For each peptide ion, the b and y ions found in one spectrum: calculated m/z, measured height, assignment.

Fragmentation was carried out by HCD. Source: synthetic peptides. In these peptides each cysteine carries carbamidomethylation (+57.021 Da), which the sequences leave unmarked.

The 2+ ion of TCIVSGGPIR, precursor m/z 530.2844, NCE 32
175.119 26 y1
262.086 100 b2
288.203 4 y2
343.203 2 y7++
375.170 39 b3
385.256 2 y3
442.277 5 y4
474.238 8 b4
479.761 3 y9++
499.299 27 y5
586.331 84 y6
685.399 91 y7
798.483 73 y8

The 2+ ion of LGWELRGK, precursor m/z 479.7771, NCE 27
147.113 4 y1
171.113 18 b2
204.134 5 y2
357.192 10 b3
360.235 9 y3
394.724 100 y6++
423.235 98 y7++
473.319 39 y4
486.235 8 b4
599.319 1 b5
602.362 67 y5
755.420 7 b6
788.441 37 y6
812.441 3 b7
845.463 80 y7

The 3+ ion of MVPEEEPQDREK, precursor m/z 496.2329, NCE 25
147.113 1 y1
216.632 1 y3++
231.116 11 b2
276.155 1 y2
386.701 2 y6++
432.257 1 y3
451.222 1 y7++
515.744 3 y8++
547.283 1 y4
580.265 3 y9++
628.791 100 y10++
675.342 1 y5
678.326 2 y11++
772.395 4 y6
901.437 1 y7
1030.480 2 y8
1159.523 1 y9

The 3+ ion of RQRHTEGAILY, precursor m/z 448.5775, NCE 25
182.081 33 y1
295.165 7 y2
404.712 1 b6++
433.223 1 b7++
468.742 19 b8++
525.284 98 b9++
581.826 100 b10++
1049.560 1 b9

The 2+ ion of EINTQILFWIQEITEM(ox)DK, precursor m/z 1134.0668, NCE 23
409.175 21 y3
538.218 20 y4
586.283 37 b5
639.265 47 y5
699.367 66 b6
812.451 48 b7
881.392 18 y7
1009.451 42 y8
1122.535 62 y9
1258.683 17 b10
1308.614 100 y10
1455.682 62 y11
1568.766 63 y12
1681.851 14 y13

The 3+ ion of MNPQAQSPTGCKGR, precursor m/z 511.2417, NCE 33
175.119 4 y1
232.140 6 y2
246.091 30 b2
260.637 1 y4++
289.147 3 y5++
339.671 2 y6++
343.143 1 b3
360.235 3 y3
388.198 18 y7++
431.714 21 y8++
495.743 7 y9++
520.266 4 y4
531.261 42 y10++
542.239 1 b5
577.287 16 y5
595.291 23 y11++
643.817 100 y12++
678.335 9 y6
700.839 5 y13++
775.388 42 y7
862.420 29 y8
990.479 12 y9
1061.516 27 y10
1189.574 2 y11

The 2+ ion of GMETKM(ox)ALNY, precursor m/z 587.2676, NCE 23
182.081 39 y1
189.069 29 b2
296.124 80 y2
318.112 15 b3
383.167 6 b7++
409.208 7 y3
419.159 9 b4
439.709 12 b8++
480.245 2 y4
493.237 13 y8++
496.731 43 b9++
547.254 5 b5
558.757 3 y9++
627.281 2 y5
694.290 5 b6
755.376 13 y6
765.327 27 b7
856.423 28 y7
878.411 100 b8
985.466 35 y8
992.454 36 b9

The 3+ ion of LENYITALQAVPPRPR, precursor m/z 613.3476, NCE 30
175.119 3 y1
243.134 36 b2
272.172 3 y2
311.693 8 y5++
357.177 21 b3
361.227 1 y6++
396.746 2 y7++
460.775 5 y8++
517.317 9 y9++
520.240 8 b4
525.326 1 y4
552.835 19 y10++
603.359 99 y11++
622.378 15 y5
633.324 1 b5
659.901 81 y12++
721.447 3 y6
741.433 35 y13++
792.484 2 y7
798.454 100 y14++
805.409 1 b7
862.976 22 y15++
920.542 1 y8
1205.711 1 y11

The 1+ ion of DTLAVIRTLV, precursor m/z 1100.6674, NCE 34
330.166 15 b3
401.203 53 b4
488.319 5 y4
500.271 40 b5
601.403 5 y5
613.356 12 b6
769.457 23 b7
870.504 10 b8
983.588 9 b9
985.640 100 y9

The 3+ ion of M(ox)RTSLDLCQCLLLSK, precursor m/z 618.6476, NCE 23
147.113 41 y1
234.145 77 y2
347.229 45 y3
360.671 21 b6++
417.213 26 b7++
460.313 12 y4
497.228 7 b8++
511.262 42 y8++
567.804 9 y9++
573.397 23 y5
605.308 27 b5
641.273 31 b10++
697.815 31 b11++
720.334 79 b6
733.428 66 y6
754.357 39 b12++
810.899 8 b13++
833.419 100 b7
861.486 95 y7
1021.517 65 y8

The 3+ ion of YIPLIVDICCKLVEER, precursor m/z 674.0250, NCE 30
175.119 6 y1
277.155 15 b2
304.162 12 y2
433.204 6 y3
532.273 9 y4
547.260 4 y8++
603.802 17 y9++
645.357 10 y5
661.316 24 y10++
710.850 53 y11++
767.392 99 y12++
773.452 4 y6
823.934 33 y13++
872.460 100 y14++
933.482 5 y7
1093.513 13 y8
1206.597 6 y9
1321.624 10 y10
1420.692 5 y11
1533.776 2 y12

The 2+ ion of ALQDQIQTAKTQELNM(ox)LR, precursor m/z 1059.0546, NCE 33
175.119 41 y1
185.128 24 b2
288.203 18 y2
313.187 60 b3
428.214 69 b4
435.238 7 y3
549.281 28 y4
556.273 89 b5
662.365 27 y5
669.357 63 b6
781.422 24 y13++
791.408 30 y6
797.415 15 b7
845.451 41 y14++
898.463 16 b8
902.965 33 y15++
919.467 33 y7
966.994 33 y16++
1020.514 100 y8
1148.609 55 y9
1198.643 7 b11
1219.646 58 y10
1320.694 72 y11
1448.753 78 y12
1561.837 20 y13

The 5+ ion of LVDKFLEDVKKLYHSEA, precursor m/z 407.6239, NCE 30
213.160 49 b2
306.130 15 y3
328.187 10 b3
358.870 44 y9+++
360.172 9 y6++
424.219 12 y7++
443.188 30 y4
488.267 65 y8++
537.801 48 y9++
569.642 35 y14+++
595.314 38 y10++
603.350 43 b5
607.984 49 y15+++
658.385 24 b11++
659.836 38 y11++
716.378 43 y12++
719.336 19 y6
789.912 63 y13++
847.431 100 y7
975.526 16 y8